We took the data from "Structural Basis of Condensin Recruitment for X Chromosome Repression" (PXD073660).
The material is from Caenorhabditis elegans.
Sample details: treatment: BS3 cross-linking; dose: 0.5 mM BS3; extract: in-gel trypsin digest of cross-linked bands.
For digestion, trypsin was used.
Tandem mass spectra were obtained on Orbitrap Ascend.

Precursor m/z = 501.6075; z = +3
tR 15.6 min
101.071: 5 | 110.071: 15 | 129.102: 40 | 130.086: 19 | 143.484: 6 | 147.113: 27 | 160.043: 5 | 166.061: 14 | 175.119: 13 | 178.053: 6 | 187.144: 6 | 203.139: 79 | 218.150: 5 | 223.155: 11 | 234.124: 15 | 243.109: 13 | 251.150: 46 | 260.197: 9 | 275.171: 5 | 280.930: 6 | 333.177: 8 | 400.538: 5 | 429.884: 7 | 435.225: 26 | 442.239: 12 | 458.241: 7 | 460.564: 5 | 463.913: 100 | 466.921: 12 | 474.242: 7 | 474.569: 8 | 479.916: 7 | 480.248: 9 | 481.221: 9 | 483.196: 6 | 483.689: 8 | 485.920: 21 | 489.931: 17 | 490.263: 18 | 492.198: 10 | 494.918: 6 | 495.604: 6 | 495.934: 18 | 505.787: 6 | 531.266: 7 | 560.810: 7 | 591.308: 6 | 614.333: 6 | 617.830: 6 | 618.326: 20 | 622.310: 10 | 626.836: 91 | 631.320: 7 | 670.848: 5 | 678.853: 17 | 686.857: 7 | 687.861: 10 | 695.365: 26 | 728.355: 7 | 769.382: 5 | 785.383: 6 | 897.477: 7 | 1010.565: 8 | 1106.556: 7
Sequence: LHNQIKH[Carbamidomethyl]LEGEK, 0.50; or LHNQIKHLE[Carbamidomethyl]GEK, 0.20
The peaks do not settle the modification site.
Marked peaks, taking the likeliest candidate: y11 3+ = 463.913, y10 2+ = 626.836, b2 = 251.150, y1-H2O = 129.102, y1 = 147.113, y11 2+ = 695.365, y10-NH3 2+ = 618.326, y1-NH3 = 130.086, prec-NH3 3+ = 495.934, b11 2+ = 678.853, H immonium = 110.071, a2 = 223.155, y3 = 333.177, y8 = 1010.565, y7 = 897.477, y9-H2O 2+ = 560.810, y11-NH3 2+ = 686.857, y8 2+ = 505.787, y10-H2O 2+ = 617.830, b10 2+ = 614.333, prec-H2O 3+ = 495.604, Q immonium = 101.071, y6 = 769.382